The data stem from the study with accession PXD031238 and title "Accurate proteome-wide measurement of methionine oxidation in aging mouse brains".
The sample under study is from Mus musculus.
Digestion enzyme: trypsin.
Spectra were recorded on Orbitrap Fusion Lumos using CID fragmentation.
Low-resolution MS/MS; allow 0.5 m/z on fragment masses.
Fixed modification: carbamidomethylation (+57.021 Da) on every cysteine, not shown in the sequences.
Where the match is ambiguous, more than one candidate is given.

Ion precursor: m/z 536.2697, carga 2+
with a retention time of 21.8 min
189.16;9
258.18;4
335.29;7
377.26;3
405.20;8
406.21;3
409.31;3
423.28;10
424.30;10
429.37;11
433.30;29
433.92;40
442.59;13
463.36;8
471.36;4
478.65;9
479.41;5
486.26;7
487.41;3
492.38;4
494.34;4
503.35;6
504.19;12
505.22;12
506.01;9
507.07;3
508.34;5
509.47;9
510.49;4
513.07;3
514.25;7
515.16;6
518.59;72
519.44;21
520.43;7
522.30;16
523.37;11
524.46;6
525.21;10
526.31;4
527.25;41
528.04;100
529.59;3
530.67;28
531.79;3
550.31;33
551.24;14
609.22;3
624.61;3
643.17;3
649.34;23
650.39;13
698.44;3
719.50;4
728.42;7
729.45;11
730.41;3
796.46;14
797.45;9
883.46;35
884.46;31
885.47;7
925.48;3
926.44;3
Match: TSSFVSQSTK 99%
Bond coverage: 7 of 9
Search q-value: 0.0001
Organism: Mus musculus
Annotation:
189.16;9 "b2"
258.18;4 "b3-H2O"
335.29;7 "y3"
377.26;3 "?"
405.20;8 "b4-H2O"
406.21;3 "?"
409.31;3 "?"
423.28;10 "b4"
424.30;10 "?"
429.37;11 "?"
433.30;29 "y8-H2O 2+"
433.92;40 "?"
442.59;13 "?"
463.36;8 "y4"
471.36;4 "?"
478.65;9 "?"
479.41;5 "?"
486.26;7 "?"
487.41;3 "?"
492.38;4 "?"
494.34;4 "a5"
503.35;6 "?"
504.19;12 "b5-H2O"
505.22;12 "?"
506.01;9 "?"
507.07;3 "?"
508.34;5 "?"
509.47;9 "?"
510.49;4 "?"
513.07;3 "?"
514.25;7 "?"
515.16;6 "?"
518.59;72 "?"
519.44;21 "?"
520.43;7 "?"
522.30;16 "b5"
523.37;11 "?"
524.46;6 "?"
525.21;10 "?"
526.31;4 "?"
527.25;41 "precursor-H2O 2+"
528.04;100 "?"
529.59;3 "?"
530.67;28 "?"
531.79;3 "?"
550.31;33 "y5"
551.24;14 "y5 13C"
609.22;3 "b6"
624.61;3 "?"
643.17;3 "?"
649.34;23 "y6"
650.39;13 "y6 13C"
698.44;3 "?"
719.50;4 "b7-H2O"
728.42;7 "?"
729.45;11 "?"
730.41;3 "?"
796.46;14 "y7"
797.45;9 "y7 13C"
883.46;35 "y8"
884.46;31 "?"
885.47;7 "?"
925.48;3 "b9"
926.44;3 "?"